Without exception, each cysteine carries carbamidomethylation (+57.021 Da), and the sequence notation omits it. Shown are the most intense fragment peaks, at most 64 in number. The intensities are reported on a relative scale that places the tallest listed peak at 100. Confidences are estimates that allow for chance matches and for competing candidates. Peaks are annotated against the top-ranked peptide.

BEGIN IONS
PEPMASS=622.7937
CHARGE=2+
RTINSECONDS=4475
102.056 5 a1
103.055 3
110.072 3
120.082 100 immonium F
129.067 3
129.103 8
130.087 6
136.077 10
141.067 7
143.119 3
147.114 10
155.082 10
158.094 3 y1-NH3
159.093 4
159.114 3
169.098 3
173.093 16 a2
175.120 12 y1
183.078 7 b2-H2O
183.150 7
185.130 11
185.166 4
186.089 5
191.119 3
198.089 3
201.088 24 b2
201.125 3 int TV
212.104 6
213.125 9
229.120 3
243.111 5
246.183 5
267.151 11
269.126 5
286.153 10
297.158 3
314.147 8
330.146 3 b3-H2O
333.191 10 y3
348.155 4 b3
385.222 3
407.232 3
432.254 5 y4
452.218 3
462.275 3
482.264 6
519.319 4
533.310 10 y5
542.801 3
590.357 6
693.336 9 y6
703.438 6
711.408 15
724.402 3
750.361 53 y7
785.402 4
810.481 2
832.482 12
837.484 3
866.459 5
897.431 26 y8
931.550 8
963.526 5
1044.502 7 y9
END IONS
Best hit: EAFFGCTVGTR - almost certain
Modified residues: only the fixed ones; Theoretical neutral mass: 1243.5656 Da; Backbone bonds with an ion: 8 of 10; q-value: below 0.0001; Protein match: dynamin GTPase (MGM1, Q5AFB7); Protein positions: 465-475; Organism: Candida albicans
Probable second peptide in the scan: GGAGAVELASSVVK (2+, m/z 622.85): y1 147.114, b3 186.089, b4 243.111, y2 246.183, b5 314.147, y5 519.319, y6 590.357, y7 703.438, y8 832.482, y9 931.550

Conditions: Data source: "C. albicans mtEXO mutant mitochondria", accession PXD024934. organism=Candida albicans. Conditions of this sample: material: isolated mitochondria; extract: FASP trypsin digest. Enzyme: trypsin. Peptides were fragmented with HCD and the spectra were recorded on LTQ Orbitrap Elite.